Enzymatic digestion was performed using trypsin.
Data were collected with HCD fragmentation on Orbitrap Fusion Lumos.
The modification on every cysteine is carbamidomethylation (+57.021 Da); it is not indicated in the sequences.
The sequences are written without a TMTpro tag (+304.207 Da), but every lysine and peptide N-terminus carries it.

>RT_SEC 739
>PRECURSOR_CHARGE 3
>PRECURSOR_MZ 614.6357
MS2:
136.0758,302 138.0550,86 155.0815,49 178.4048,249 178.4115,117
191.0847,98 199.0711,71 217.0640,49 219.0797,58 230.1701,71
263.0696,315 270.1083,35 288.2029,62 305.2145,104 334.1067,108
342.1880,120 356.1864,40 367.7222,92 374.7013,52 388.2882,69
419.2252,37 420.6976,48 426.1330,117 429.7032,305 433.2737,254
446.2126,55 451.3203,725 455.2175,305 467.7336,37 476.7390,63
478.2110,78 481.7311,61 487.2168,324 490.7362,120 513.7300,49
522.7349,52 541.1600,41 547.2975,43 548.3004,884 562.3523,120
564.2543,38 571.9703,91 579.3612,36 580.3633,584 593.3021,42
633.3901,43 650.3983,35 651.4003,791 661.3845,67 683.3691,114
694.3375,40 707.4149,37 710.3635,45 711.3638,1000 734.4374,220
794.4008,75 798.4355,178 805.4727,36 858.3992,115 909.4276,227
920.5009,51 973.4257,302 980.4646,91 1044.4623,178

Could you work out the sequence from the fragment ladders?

From precursor m/z 614.6357 and charge 3+, the neutral mass comes to 1840.885 Da.

Here is the y series, read from the C-terminus and starting from water plus a proton (19.018):
y1 451.3203: +432.3025 = K(+304.21)
y2 580.3633: +129.0430 = E
y3 651.4003: +71.0370 = A
y4 798.4355: +147.0352 = M(+15.99)
The last y ion falls 1043.46 short of MH+, which corresponds to unidentified residues

b-ion series, N-terminus onward, starting at 1.007 (a proton):
b1 433.2737: +432.2664 = Q with the terminal +304.21
b2 548.3004: +115.0267 = D
b3 711.3638: +163.0634 = Y
b4 858.3992: +147.0354 = M(+15.99)
b5 973.4257: +115.0265 = D
b6 1044.4623: +71.0366 = A

QDYM[Oxidation]DAM[Oxidation]AEK matches; calculated mass 1840.883 Da.

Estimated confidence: firm, 99%
Assigned peaks: 136.0758 is Imm-Y, 191.0847 is int(AM[Oxidation]-28), 219.0797 is int(AM[Oxidation]), 263.0696 is int(M[Oxidation]D), 305.2145 is whole tag, 334.1067 is int(M[Oxidation]DA), 426.1330 is int(DYM[Oxidation]), 433.2737 is b1, 451.3203 is y1, 541.1600 is int(DYM[Oxidation]D), 548.3004 is b2, 562.3523 is y2-18, 580.3633 is y2, 593.3021 is prec-64(3+), 633.3901 is y3-18, 651.4003 is y3, 683.3691 is a3, 694.3375 is b3-17, 711.3638 is b3, 734.4374 is y4-64, 794.4008 is b4-64, 798.4355 is y4, 805.4727 is y5-64, 858.3992 is b4, 909.4276 is b5-64, 920.5009 is y6-64, 973.4257 is b5, 980.4646 is b6-64, 1044.4623 is b6